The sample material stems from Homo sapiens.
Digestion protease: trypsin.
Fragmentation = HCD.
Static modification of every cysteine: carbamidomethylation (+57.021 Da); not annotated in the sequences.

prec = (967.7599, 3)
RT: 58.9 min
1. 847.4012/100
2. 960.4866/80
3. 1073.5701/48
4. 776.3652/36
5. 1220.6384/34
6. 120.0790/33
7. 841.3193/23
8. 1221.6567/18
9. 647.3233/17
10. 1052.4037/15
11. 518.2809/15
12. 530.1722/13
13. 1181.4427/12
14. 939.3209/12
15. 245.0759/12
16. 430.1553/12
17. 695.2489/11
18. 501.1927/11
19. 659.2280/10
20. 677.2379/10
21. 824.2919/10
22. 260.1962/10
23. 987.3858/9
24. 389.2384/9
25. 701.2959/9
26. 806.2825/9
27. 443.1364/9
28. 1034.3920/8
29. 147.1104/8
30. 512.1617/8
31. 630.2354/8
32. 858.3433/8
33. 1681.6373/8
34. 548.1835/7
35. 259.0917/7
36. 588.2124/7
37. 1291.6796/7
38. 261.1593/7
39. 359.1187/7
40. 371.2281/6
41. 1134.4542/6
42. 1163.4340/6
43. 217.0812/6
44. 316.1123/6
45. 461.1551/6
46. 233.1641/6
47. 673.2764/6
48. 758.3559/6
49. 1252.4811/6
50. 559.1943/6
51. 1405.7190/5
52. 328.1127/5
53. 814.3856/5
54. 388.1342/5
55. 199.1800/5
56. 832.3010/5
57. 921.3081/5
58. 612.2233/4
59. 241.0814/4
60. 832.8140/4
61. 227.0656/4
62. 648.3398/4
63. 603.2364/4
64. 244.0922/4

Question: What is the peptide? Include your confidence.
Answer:
  EDTDSFEDLEADENAFLIAEEEELK - high, 99%

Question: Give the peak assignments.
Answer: y1 +K (147.11), y2 +L (260.20), y3 +E (389.24), y4 +E (518.28), y5 +E (647.32), y6 +E (776.37), y7 +A (847.40), y8 +I (960.49), y9 +L (1073.57), y10 +F (1220.64), y11 +A (1291.68), y12 +N (1405.72), b2 +ED (245.08), b4 +TD (461.16), b5 +S (548.18), b6 +F (695.25), b7 +E (824.29), b8 +D (939.32), b9 +L (1052.40), b10 +E (1181.44), b11 +A (1252.48), b15 (1681.64), y3-H2O (371.23), y6-H2O (758.36), b2-H2O (227.07), b3-H2O (328.11), b4-H2O (443.14), b5-H2O (530.17), b6-H2O (677.24), b7-H2O (806.28), b8-H2O (921.31), b9-H2O (1034.39), b10-H2O (1163.43), a2 (217.08), FL-CO internal (233.16), EE-H2O internal (241.08), EN internal (244.09), EE internal (259.09), FL internal (261.16), EAD internal (316.11), DEN internal (359.12), EEE internal (388.13), ADEN internal (430.16), imm(F) (120.08)

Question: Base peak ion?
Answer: For m/z 847.4012, the assignment is y7: the last 7 residues (AEEEELK), charge 1+.

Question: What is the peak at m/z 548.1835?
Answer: Identity of m/z 548.1835: b5 - the first 5 residues (EDTDS), charge 1+.

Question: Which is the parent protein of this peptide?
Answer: FERM domain-containing protein 3 (FRMD3, A2A2Y4), residues 478 to 502.